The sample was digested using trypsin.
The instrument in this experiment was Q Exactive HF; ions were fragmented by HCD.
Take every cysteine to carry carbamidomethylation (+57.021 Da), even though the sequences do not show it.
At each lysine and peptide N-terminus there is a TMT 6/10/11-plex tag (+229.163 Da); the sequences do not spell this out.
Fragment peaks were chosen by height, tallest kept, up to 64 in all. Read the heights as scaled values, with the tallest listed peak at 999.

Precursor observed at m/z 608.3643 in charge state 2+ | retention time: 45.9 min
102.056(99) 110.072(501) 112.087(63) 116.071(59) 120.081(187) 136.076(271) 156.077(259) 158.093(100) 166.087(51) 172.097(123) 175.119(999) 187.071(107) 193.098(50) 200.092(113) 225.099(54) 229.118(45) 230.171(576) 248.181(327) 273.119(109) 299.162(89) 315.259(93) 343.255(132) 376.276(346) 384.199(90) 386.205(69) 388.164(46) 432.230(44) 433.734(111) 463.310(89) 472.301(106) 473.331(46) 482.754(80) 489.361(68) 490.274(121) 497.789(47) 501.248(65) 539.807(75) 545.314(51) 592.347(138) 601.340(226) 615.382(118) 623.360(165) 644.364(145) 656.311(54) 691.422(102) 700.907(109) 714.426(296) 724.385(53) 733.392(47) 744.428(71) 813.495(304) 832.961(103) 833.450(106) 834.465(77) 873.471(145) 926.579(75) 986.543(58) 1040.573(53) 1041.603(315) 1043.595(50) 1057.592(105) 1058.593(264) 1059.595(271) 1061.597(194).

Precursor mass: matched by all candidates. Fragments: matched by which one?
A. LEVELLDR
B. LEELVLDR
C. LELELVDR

Option B. Ion types: b and y; matched: 8 for A, 11 for B and 8 for C.

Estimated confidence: confident
Assigned peaks:
y1 +R	175.119
y5	615.382
y6 +E	744.428
y7 +E	873.471
b1 +L	343.255
b2 +E	472.301
b3 +E	601.340
b4 +L	714.426
b5 +V	813.495
b6 +L	926.579
b7 +D	1041.603
y1-NH3	158.093
y2-NH3	273.119
y3-NH3	386.205
a1	315.259
imm(E)	102.056
imm(R-NH3)	112.087
intact tag	230.171